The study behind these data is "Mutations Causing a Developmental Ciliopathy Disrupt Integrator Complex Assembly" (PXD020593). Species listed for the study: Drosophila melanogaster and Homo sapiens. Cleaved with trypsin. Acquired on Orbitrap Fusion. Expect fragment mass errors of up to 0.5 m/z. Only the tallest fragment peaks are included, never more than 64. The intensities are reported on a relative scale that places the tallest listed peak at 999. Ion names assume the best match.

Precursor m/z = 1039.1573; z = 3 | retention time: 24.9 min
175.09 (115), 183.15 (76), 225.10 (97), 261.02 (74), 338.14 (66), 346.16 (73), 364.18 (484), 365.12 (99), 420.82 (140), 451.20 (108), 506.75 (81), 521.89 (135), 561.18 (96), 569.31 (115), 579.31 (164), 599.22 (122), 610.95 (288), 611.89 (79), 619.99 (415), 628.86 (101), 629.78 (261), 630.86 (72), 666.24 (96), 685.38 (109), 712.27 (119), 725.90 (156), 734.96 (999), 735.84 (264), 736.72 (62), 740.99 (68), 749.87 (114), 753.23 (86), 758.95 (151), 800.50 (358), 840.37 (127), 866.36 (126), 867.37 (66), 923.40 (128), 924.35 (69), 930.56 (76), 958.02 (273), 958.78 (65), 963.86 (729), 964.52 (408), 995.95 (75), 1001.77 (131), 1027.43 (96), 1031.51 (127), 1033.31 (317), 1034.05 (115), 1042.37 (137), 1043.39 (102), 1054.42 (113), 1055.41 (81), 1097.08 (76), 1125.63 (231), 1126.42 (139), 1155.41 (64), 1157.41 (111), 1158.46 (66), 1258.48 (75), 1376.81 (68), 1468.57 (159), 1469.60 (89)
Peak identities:
175.09: y1 +R
338.14: y2 +Y
599.22: y4 +C(+57.02)T
712.27: y5 +L
840.37: y6 +K
420.82: y6^2
1042.37: y8 +SD
521.89: y8^2
1157.41: y9 +D
1258.48: y10 +T
629.78: y10^2
1468.57: y12 +PL
734.96: y12^2
800.50: y13^2 +M
930.56: y15^2 +ME
1031.51: y17^2 +TT
1097.08: y18^2 +M
1125.63: y19^2 +G
1376.81: y24^2
963.86: y25^3 +H
1001.77: y26^3 +L
364.18: b3 +ILH
451.20: b4 +S
666.24: b6 +QS
753.23: b7 +S
866.36: b8 +L
923.40: b9 +G
1054.42: b10 +M
1155.41: b11 +T
628.86: b12^2 +T
758.95: b14^2 +ME
346.16: b3-H2O
561.18: b5-H2O
685.38: b13-H2O^2
749.87: b14-H2O^2
579.31: b5 or y9^2
1033.31: precursor-H2O^3
365.12: b3 iso1
867.37: b8 iso1
924.35: b9 iso1
1043.39: y8 iso1
1055.41: b10 iso1
1158.46: y9 iso1
1469.60: y12 iso1
Possible sequences:
1. ILHSQSSLGMTTMEMPLTDSDKLC(+57.02)TYR [99%]
Mods: carbamidomethylation on C24 | Elemental formula: C130H215N35O45S4 | Mass error: +0.2 ppm | Backbone bonds with an ion: 21 of 26 | From protein: Integrator complex subunit 2 (IntS2, Q9VX31) | Measured neutral mass: 3114.450 Da | Order not shown by the fragments: Q5-S6, M13-E14, P16-L17, S20-D21, C24-T25